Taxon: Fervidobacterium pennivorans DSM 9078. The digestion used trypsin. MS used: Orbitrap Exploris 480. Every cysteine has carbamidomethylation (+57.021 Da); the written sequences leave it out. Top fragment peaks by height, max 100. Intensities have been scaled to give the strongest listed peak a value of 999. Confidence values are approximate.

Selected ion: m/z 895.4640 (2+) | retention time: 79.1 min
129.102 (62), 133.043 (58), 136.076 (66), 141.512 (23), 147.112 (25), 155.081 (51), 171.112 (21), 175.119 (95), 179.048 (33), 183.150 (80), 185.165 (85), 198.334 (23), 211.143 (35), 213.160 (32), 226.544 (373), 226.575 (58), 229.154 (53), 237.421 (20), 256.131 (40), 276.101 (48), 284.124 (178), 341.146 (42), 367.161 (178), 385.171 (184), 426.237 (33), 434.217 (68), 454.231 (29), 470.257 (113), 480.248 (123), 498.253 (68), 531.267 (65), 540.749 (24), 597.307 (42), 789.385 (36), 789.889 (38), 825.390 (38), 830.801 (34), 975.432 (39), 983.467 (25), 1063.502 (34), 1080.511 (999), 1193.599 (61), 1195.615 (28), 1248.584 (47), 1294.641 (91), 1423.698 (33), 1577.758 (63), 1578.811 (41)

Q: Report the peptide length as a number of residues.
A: Residues: 16.

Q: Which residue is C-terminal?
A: That is arginine (R).

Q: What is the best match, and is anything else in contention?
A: VLPGETIPSAYLDVCR
Probability: 99%

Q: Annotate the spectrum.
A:
* 1080.511 = y9
* 385.171 = int(PGET)
* 284.124 = int(PGE)
* 175.119 = y1
* 1294.641 = y11
* 185.165 = a2
* 183.150 = int(LP-CO)
* 434.217 = y3
* 498.253 = int(PGETI)
* 136.076 = Y immonium
* 1577.758 = y14
* 1193.599 = y10
* 133.043 = C(cam) immonium
* 155.081 = int(PG)
* 597.307 = y10(2+)
* 256.131 = int(PSA)
* 789.889 = y14(2+)+i
* 825.390 = y6
* 789.385 = y14(2+)
* 211.143 = int(LP)
* 1063.502 = y9-NH3
* 1423.698 = y12
* 213.160 = b2
* 983.467 = y8

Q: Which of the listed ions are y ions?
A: y1, y3, y6, y8, y9, y10, y11, y12 and y14.

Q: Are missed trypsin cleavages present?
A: None were missed.

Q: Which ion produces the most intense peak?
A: The ion observed at m/z 1080.511 is y9. It represents the last 9 residues (PSAYLDVCR), charge 1+.

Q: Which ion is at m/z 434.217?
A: The ion y3 accounts for m/z 434.217: the last 3 residues (VCR), charge 1+.